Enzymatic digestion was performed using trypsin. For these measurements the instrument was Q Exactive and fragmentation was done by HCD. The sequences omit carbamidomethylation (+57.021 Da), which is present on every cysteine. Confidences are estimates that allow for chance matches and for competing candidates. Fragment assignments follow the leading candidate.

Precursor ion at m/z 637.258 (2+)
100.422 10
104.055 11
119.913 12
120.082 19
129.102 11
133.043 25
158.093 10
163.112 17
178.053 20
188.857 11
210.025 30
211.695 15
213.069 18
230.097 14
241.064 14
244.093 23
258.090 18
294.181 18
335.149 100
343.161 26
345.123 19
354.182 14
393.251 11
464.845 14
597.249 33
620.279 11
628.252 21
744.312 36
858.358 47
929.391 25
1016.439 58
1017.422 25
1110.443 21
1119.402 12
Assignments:
| m/z | ion |
|---|---|
| 120.082 | F immonium |
| 133.043 | a1 |
| 158.093 | y1-NH3 |
| 230.097 | a2 |
| 258.090 | b2 |
| 335.149 | y2 |
| 345.123 | b3 |
| 597.249 | y4 |
| 628.252 | precursor-H2O^2 |
| 744.312 | y5 |
| 858.358 | y6 |
| 929.391 | y7 |
| 1016.439 | y8 |
First choice: CPSANFFDCR (near certain, 99%)
Formula: C53H76N16O17S2; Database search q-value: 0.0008; Neutral mass: 1272.501 Da; Termini: one end was not made by the enzyme